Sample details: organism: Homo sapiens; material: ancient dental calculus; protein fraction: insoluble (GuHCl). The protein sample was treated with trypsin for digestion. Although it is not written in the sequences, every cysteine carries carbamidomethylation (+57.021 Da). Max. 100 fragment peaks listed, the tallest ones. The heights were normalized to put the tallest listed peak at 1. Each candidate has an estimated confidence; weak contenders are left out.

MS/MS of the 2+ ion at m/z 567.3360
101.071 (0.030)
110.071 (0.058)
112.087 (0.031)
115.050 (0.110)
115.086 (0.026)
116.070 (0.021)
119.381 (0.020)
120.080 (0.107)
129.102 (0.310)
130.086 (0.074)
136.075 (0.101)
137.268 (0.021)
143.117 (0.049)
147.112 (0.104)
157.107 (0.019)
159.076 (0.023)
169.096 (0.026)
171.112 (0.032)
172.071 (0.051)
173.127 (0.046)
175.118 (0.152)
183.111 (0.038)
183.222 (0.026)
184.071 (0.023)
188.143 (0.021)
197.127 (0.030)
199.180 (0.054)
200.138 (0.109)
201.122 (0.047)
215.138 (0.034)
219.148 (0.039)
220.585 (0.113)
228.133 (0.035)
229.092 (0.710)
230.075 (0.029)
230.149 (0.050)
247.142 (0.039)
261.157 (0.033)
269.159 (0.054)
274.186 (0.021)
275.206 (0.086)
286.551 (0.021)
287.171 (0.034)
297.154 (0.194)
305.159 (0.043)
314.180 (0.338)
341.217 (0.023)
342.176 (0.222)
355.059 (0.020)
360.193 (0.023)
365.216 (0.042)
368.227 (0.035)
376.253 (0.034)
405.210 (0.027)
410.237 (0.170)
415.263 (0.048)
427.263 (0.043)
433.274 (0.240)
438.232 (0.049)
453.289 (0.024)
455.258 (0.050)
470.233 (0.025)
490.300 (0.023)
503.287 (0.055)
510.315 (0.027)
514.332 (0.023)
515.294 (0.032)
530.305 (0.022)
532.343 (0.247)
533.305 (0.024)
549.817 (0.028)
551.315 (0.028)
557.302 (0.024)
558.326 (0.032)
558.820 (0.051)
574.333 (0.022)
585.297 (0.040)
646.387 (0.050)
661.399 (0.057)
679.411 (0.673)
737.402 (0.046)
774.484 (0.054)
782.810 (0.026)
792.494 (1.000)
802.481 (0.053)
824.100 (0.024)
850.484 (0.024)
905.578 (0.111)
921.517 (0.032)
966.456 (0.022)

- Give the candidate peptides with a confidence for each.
  GGNILFVGTKK
Estimated confidence: 0.99

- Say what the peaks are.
  115.050	b2
120.080	F immonium
129.102	y1-H2O
130.086	y1-NH3
147.112	y1
159.076	int GT
172.071	int GN
200.138	int NI-CO
219.148	int FV-CO
228.133	int NI
229.092	b3
230.149	int TK
247.142	int FV
261.157	int LF
269.159	int GTK-H2O
275.206	y2
287.171	int GTK
314.180	a4
341.217	int NIL
342.176	b4
376.253	y3
405.210	int FVGT
415.263	y4-H2O
427.263	a5
433.274	y4
438.232	b5-NH3
453.289	y8++
455.258	b5
510.315	y9++
514.332	y5-H2O
532.343	y5
558.326	precursor-H2O++
558.820	precursor-NH3++
585.297	b6-NH3
661.399	y6-H2O
679.411	y6
774.484	y7-H2O
792.494	y7
905.578	y8

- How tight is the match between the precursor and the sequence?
  Calculated m/z: 567.3375; error: -2.6 ppm.